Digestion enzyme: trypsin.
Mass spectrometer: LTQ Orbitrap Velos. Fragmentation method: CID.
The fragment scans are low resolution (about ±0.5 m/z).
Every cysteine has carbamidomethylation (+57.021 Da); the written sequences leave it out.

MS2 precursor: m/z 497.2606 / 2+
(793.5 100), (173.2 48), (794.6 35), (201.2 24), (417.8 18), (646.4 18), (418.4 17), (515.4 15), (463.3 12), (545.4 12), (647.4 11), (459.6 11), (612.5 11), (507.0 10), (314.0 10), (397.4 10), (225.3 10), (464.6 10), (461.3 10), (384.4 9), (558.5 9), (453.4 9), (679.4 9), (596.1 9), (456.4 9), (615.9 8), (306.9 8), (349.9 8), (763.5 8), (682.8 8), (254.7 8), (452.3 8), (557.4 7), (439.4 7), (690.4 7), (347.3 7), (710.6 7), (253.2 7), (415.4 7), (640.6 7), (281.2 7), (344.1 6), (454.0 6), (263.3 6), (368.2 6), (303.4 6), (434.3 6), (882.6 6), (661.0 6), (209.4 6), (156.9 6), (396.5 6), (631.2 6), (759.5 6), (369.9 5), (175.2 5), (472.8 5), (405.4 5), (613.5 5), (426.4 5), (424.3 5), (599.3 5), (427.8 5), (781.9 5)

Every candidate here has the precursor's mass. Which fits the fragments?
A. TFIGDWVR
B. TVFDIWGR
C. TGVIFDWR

Candidate B: TVFDIWGR. b and y ions that find a matching peak: 1 for A, 7 for B and 3 for C.

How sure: almost certain, 98%
Peak annotations: a2 at 173.2, y1 at 175.2, b2 at 201.2, y6 2+ at 397.4, y3 at 418.4, b4 at 463.3, y5 at 646.4, y6 at 793.5, y6 M+1 at 794.6